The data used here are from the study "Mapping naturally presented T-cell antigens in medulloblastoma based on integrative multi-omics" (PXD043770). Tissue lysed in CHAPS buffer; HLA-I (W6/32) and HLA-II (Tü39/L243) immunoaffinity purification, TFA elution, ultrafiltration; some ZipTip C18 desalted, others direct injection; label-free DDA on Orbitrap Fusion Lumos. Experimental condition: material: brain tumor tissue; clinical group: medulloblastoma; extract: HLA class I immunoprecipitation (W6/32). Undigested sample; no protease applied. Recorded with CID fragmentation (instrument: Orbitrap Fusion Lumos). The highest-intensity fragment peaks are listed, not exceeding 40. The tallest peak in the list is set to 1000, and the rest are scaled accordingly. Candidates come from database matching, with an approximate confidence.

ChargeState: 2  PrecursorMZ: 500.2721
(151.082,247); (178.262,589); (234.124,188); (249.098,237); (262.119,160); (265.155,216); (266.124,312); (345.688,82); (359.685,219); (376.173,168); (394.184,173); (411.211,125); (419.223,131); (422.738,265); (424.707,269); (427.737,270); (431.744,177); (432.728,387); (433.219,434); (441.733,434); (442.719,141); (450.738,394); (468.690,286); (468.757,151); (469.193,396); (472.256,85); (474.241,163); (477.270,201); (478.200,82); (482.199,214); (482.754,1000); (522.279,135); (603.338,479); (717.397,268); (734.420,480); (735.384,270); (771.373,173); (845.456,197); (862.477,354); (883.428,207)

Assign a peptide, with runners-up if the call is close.
HQQKVNFV
Conf.: 99%

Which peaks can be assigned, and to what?
m/z 234.124: internal NF-CO
m/z 249.098: b2-NH3
m/z 262.119: internal NF
m/z 265.155: y2
m/z 266.124: b2
m/z 359.685: b6-NH3++
m/z 376.173: b3-H2O
m/z 394.184: b3
m/z 431.744: y7++
m/z 432.728: b7-H2O++
m/z 433.219: b7-NH3++
m/z 441.733: b7++
m/z 522.279: b4
m/z 603.338: b5-H2O
m/z 717.397: y6-NH3
m/z 734.420: y6
m/z 735.384: b6
m/z 845.456: y7-NH3
m/z 862.477: y7

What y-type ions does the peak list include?
y2, y6 and y7.

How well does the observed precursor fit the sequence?
The theoretical m/z is 500.2722, which gives an error of -0.1 ppm.

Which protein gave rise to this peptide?
Friend leukemia integration 1 transcription factor (FLI1, Q01543), residues 394 to 401.

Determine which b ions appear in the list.
b2, b3, b4, b6 and b7.